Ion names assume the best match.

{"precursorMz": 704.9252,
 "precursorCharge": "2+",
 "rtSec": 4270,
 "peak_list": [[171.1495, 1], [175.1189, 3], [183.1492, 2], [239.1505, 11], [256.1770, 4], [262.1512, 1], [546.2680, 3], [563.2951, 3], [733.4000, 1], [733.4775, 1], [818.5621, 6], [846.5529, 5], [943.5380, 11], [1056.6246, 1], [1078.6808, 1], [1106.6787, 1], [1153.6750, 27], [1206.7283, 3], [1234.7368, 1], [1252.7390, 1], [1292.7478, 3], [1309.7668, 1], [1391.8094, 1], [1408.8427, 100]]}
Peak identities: parent = 1408.84; y10 = 1153.68; b2-NH3 = 239.15; y8 = 943.54; a8 = 818.56; b8 = 846.55; b2 = 256.18; y4-NH3 = 546.27; y11-NH3 = 1292.75; y1 = 175.12; y4 = 563.30; b7 = 733.48; b11 = 1234.74; y11 = 1309.77; b10 = 1106.68; a10 = 1078.68; y6 = 733.40; y9 = 1056.62
Leading candidate: VRPLPIGIPYQR (0.99)
Mods: none; Molecular formula: C66H109N19O15; Monoisotopic mass: 1407.8351 Da; Explained intensity: 95%; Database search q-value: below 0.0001; Order not fixed by the main ion series: P5-I6, P9-Y10

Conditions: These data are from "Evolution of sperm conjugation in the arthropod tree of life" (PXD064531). Experimental condition: organism: Cuerna striata; material: spermatostyles (pooled from several males); extract: SDS-PAGE gel slice, in-gel tryptic digest; fraction: gel slice 2. Digestion was done with trypsin. The peptides were measured on Orbitrap Fusion Lumos.